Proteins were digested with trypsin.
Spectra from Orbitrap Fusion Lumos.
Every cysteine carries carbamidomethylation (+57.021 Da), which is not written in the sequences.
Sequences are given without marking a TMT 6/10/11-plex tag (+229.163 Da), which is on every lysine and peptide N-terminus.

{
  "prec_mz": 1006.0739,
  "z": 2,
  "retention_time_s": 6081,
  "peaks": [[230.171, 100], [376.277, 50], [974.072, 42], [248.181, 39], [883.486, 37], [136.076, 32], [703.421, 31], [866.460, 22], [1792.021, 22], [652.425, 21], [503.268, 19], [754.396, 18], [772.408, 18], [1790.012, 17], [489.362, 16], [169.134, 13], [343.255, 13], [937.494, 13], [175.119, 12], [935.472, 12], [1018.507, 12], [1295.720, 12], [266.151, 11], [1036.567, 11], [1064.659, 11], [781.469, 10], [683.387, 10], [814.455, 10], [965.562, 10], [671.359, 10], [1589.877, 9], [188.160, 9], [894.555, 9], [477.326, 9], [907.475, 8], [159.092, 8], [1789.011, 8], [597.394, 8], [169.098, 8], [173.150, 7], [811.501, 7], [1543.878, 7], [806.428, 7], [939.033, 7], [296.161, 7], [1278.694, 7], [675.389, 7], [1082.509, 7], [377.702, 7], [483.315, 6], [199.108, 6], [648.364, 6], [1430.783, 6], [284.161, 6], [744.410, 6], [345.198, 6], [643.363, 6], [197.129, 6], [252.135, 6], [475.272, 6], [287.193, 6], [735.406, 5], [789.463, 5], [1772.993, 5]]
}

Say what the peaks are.
imm. Y 136.076
intact tag 230.171
b(1) 287.193
y(1) 376.277
b(3)-CH4SO 483.315
y(2) 489.362
y(3) 652.425
b(10)-H2O++ 671.359
b(4) 703.421
y(4) 781.469
y(11)++ 789.463
b(5)-H2O 814.455
b(6)-CH4SO 883.486
y(5) 894.555
precursor-CH4SO++ 974.072
y(7) 1064.659
b(10)-CH4SO 1295.720

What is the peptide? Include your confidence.
GM[Oxidation]LREDAVLEYLK, 99%

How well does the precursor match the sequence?
Referenced to the computed m/z of 1006.0685, the error is +5.3 ppm.

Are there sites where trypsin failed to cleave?
After R4; 1 in total.

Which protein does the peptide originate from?
Moesin (Msn, P26041), residues 181 to 193.

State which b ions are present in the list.
b1 and b4.